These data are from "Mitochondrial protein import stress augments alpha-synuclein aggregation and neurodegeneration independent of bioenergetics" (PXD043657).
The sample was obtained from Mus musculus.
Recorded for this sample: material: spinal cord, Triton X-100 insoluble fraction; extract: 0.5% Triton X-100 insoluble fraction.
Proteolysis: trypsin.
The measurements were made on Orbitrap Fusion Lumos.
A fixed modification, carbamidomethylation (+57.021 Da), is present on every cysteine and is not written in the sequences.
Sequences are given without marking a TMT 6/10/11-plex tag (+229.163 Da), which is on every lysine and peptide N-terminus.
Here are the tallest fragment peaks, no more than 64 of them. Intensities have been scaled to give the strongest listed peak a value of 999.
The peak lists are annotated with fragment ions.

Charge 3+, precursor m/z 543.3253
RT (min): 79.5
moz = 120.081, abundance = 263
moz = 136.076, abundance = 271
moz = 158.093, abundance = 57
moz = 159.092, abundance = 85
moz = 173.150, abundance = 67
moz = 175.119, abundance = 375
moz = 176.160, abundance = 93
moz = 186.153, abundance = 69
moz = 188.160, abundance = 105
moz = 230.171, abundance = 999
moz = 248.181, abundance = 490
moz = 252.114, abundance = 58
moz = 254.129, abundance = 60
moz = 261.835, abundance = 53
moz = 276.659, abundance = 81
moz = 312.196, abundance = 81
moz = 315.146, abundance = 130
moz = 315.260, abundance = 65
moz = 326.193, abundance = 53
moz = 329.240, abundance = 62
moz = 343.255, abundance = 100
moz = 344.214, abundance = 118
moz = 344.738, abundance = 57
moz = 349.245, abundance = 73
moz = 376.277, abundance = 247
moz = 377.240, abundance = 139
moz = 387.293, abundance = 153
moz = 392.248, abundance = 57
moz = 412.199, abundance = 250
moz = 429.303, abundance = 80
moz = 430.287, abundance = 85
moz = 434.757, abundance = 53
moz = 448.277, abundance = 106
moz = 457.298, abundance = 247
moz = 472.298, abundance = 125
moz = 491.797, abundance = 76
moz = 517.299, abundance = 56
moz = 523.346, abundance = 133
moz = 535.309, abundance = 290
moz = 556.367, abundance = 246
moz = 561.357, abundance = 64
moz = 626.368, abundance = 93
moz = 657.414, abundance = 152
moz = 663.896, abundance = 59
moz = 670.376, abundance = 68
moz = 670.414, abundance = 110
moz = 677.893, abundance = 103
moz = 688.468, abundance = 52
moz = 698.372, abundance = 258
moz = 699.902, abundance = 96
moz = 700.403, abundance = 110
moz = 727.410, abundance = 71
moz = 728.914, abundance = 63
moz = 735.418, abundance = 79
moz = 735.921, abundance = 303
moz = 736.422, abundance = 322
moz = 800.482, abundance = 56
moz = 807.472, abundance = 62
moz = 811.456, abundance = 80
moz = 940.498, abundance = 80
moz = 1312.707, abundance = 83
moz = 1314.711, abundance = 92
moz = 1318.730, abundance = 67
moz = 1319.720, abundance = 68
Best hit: unassigned
Measured neutral mass: 1626.954 Da